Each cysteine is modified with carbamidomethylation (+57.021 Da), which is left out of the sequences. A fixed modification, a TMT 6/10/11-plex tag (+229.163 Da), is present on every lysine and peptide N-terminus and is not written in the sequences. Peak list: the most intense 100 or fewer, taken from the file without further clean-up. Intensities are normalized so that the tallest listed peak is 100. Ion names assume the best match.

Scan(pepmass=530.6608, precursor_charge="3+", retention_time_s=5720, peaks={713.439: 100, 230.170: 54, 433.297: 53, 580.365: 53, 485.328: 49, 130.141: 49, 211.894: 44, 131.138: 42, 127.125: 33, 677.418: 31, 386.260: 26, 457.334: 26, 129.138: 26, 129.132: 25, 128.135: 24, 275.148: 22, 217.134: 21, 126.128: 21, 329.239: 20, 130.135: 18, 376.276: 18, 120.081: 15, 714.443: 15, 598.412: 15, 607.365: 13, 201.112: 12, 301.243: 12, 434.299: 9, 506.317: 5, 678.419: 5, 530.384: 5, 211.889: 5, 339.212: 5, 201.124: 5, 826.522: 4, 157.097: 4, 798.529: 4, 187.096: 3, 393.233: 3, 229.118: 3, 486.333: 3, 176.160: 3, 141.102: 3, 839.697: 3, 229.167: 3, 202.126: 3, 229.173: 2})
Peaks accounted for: 120.081: Imm-F; 126.128: tag reporter; 127.125: tag reporter; 128.135: tag reporter; 129.132: tag reporter; 129.138: tag reporter; 130.135: tag reporter; 130.141: tag reporter; 131.138: tag reporter; 157.097: internal-GV; 201.124: internal-LS; 229.118: internal-ID; 230.170: whole tag; 301.243: a1; 329.239: b1; 339.212: y4^2; 376.276: y1; 386.260: b2; 433.297: y2; 434.299: y2 13C; 457.334: a3; 485.328: b3; 486.333: b3 13C; 580.365: y3; 598.412: b4; 677.418: y4; 678.419: y4 13C; 713.439: b5; 714.443: b5 13C; 798.529: a6; 826.522: b6
First choice: VGVIDLSPFGK
Reliability: near certain, 99%
Chemical formula: C69[13C]8H126N14[15N]2O19
Monoisotopic mass: 1588.9594 Da
Error: +0.7 ppm
Matched intensity: 84%
Bonds covered: 10 of 10
Protein: Dimethylglycine dehydrogenase, mitochondrial (Dmgdh, Q9DBT9)
Residues whose order the peaks leave open: none

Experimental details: Species sampled: Mus musculus. Recorded for this sample: material: liver. Digestion protease: trypsin. Instrument for these spectra: Q Exactive HF.